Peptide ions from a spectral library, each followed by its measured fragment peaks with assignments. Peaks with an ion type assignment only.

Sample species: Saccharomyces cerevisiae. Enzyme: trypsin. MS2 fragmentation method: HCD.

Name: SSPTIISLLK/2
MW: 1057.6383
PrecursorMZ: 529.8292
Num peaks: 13
129.10 999 y1-H2O
130.09 499 y1-NH3
147.08 550 a2
147.11 629 y1
175.07 225 b2
260.20 248 y2
286.14 238 internal SPT
442.79 738 y8^2
460.32 185 y4
573.40 410 y5
686.49 628 y6
787.53 709 y7
884.59 361 y8
Estimated probability: 0.99